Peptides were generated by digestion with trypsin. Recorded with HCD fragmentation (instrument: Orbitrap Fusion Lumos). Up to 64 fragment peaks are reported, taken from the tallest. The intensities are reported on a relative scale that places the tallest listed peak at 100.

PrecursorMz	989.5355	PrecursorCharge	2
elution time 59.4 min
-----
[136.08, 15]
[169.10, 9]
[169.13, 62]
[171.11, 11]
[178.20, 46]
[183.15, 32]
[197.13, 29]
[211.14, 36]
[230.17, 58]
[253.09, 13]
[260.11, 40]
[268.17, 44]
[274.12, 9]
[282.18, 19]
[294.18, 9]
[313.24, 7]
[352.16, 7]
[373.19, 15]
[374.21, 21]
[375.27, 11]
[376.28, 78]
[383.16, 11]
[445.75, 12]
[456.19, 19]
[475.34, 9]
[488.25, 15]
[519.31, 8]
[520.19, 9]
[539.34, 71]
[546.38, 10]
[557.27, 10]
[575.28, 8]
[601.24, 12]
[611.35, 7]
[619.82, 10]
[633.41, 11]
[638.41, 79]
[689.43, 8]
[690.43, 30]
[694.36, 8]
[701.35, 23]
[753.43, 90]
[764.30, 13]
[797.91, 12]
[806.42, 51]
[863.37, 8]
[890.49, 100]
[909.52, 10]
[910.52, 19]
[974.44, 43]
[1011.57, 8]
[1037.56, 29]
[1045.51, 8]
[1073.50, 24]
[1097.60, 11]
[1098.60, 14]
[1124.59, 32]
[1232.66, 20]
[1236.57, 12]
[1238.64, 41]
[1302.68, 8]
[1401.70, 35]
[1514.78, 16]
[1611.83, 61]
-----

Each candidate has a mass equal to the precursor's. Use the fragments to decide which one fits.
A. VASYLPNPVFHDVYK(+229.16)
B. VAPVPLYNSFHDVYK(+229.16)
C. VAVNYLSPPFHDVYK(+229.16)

Answer: B
The matched b and y ions number 7 for A, 16 for B and 7 for C.

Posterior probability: 99%
Labelled peaks: 136.08 [imm(Y)], 169.10 [int. AP], 169.13 [int. PV-28], 171.11 [b2], 183.15 [int. PL-28], 197.13 [int. PV], 211.14 [int. PL], 230.17 [tag ion], 253.09 [int. HD], 268.17 [b3], 294.18 [int. PVP], 352.16 [int. HDV], 374.21 [int. PLY], 376.28 [y1], 488.25 [int. PLYN], 539.34 [y2], 575.28 [int. PLYNS], 619.82 [y8^2], 638.41 [y3], 701.35 [y9^2], 753.43 [y4], 797.91 [y11-17^2], 806.42 [y11^2], 890.49 [y5], 1037.56 [y6], 1124.59 [y7], 1238.64 [y8], 1401.70 [y9], 1514.78 [y10], 1611.83 [y11]